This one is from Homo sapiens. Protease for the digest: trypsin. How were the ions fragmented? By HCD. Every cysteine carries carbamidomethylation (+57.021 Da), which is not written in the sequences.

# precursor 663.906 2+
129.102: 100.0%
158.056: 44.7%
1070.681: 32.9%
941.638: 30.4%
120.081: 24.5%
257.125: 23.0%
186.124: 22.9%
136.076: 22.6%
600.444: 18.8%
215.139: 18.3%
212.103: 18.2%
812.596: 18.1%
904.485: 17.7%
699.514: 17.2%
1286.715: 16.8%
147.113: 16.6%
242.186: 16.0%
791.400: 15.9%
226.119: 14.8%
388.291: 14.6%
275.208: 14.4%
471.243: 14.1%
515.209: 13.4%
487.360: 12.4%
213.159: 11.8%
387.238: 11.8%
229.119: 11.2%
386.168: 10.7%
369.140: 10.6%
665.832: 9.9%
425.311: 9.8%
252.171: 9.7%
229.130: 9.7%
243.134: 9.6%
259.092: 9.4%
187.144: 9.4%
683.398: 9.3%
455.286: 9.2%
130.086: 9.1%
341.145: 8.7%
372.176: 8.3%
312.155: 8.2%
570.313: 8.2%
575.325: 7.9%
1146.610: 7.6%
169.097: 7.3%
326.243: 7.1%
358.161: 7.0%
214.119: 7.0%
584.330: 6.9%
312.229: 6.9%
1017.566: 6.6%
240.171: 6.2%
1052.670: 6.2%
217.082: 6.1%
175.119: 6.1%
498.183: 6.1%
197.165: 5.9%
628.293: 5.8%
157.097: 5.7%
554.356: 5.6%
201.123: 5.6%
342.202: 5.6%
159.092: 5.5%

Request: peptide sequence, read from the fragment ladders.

In neutral form, the 2+ precursor at m/z 663.906 has a mass of 1325.797 Da.

The y-ion series, read from the C-terminus, with a start of 19.018 (water plus a proton):
y1 147.113: +128.095 = K
y2 275.208: +128.095 = K
y3 388.291: +113.083 = L/I
y4 487.360: +99.069 = V
y5 600.444: +113.084 = L/I
y6 699.514: +99.070 = V
y7 812.596: +113.082 = L/I
y8 941.638: +129.042 = E
y9 1070.681: +129.043 = E
From the final y ion to the whole peptide (MH+): 256.12 = perhaps Q + Q

Take a proton (1.007) as the start and read the b series from the N-terminus:
b1 158.056: +157.049 = N with the terminal +43.01
b2 257.125: +99.069 = V
b3 386.168: +129.043 = E
b4 515.209: +129.041 = E
b5 628.293: +113.084 = L/I

The peptide [+43.0058]-NVEELVIVLKK is the match, with a theoretical mass of 1325.792 Da. Caveat: nothing in these steps tells L from I.

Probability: 0.99
Peak labels: 147.113 -> y1; 275.208 -> y2; 388.291 -> y3; 487.360 -> y4; 600.444 -> y5; 699.514 -> y6; 812.596 -> y7; 941.638 -> y8; 1070.681 -> y9; 158.056 -> b1; 257.125 -> b2; 386.168 -> b3; 515.209 -> b4; 628.293 -> b5; 129.102 -> y1-18; 130.086 -> y1-17; 1052.670 -> y9-18; 369.140 -> b3-17; 498.183 -> b4-17; 229.130 -> a2; 312.229 -> internal-VIV; 326.243 -> internal-LVI; 342.202 -> internal-ELV; 358.161 -> internal-VEE; 372.176 -> internal-EEL; 425.311 -> internal-LVIV; 455.286 -> internal-ELVI; 471.243 -> internal-VEEL